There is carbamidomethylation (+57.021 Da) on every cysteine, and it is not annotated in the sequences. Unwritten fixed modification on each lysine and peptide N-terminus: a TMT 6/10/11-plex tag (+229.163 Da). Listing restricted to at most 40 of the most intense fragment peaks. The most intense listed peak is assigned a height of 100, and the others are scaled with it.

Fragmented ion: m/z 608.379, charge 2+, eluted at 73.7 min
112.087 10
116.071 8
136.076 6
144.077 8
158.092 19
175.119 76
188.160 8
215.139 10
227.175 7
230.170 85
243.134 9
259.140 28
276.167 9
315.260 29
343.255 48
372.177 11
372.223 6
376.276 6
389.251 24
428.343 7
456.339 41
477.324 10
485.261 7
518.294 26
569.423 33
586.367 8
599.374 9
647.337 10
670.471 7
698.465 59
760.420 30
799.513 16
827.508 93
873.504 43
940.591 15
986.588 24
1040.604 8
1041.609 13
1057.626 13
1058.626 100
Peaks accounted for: 175.119 y1, 276.167 y2, 389.251 y3, 518.294 y4, 647.337 y5, 760.420 y6, 873.504 y7, 343.255 b1, 456.339 b2, 569.423 b3, 698.465 b4, 827.508 b5, 940.591 b6, 158.092 y1-NH3, 259.140 y2-NH3, 372.223 y3-NH3, 315.260 a1, 428.343 a2, 670.471 a4, 799.513 a5, 599.374 p-H2O^2, 215.139 internal IT, 227.175 internal IL, 243.134 internal LE, 372.177 internal LEE, 485.261 internal ILEE, 112.087 immonium R-NH3, 230.170 cleaved tag
Best candidate: LILEEITR (near certain)
PTMs: only the fixed ones | Formula: C52[13C]4H99N12[15N]O16 | Protein match: Transcription initiation factor TFIID subunit 2 (TAF2, Q6P1X5) | Protein positions: 828-835 | Order not fixed by the main ion series: none

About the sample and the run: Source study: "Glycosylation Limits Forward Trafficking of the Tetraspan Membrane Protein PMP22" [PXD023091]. Sample origin: Homo sapiens. Conditions of this sample: strain: HEK293; material: cell lysate; treatment: anti-myc co-immunoprecipitation (PMP22 bait); extract: anti-myc immunoprecipitate; method: TMT 6-plex, MudPIT LC-MS/MS. The peptides come from proteins digested with trypsin. Ion dissociation was performed by HCD.